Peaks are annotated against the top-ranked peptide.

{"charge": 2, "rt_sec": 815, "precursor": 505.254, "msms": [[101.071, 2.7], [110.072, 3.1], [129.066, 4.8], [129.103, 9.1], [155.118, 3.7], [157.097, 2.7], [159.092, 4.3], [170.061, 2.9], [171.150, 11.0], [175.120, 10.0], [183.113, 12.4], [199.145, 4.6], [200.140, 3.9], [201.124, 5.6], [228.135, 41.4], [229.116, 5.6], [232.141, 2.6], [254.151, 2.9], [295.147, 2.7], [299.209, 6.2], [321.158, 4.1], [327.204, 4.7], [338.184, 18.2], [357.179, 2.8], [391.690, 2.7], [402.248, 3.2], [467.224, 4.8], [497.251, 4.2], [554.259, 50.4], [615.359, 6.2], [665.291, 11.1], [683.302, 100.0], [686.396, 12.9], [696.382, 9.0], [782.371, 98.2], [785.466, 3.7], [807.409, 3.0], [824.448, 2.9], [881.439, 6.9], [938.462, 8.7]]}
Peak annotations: 175.120 y1 +R | 338.184 y2 +Y | 467.224 y3 +E | 554.259 y4 +S | 683.302 y5 +E | 782.371 y6 +V | 391.690 y6++ | 881.439 y7 +V | 938.462 y8 +G | 129.066 b2 +AG | 228.135 b3 +V | 327.204 b4 +V | 321.158 y2-NH3 | 665.291 y5-H2O | 101.071 a2 | 200.140 a3 | 299.209 a4 | 129.103 int(GV-CO) | 157.097 int(GV) | 171.150 int(VV-CO) | 199.145 int(VV)
Best hit: AGVVESEYR, very high
Molecular formula: C43H68N12O16
Monoisotopic mass: 1008.4876 Da
Backbone bonds with an ion: 8 of 8
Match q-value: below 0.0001
From protein: CRISPR-associated protein TM1802 (Cas_TM1802) (SAMN02745219_03415, A0A1M6MEN3)
Protein positions: 655-663
Neutral mass: 1008.493 Da
Order not fixed by the main ion series: none

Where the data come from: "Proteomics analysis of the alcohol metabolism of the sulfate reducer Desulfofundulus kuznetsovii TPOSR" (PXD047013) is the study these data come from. Source species: Desulfofundulus sp. TPOSR. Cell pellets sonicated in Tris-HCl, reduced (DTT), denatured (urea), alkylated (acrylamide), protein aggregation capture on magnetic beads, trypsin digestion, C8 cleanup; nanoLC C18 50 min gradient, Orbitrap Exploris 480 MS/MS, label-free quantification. Conditions of this sample: strain: TPOSR (DSM 110707); genome: GCF_011393055.1; material: cells; treatment: lactate (20 mM) as electron donor; time: mid-exponential phase. Proteins were proteolysed with trypsin. For these measurements the instrument was Orbitrap Exploris 480 and fragmentation was done by HCD.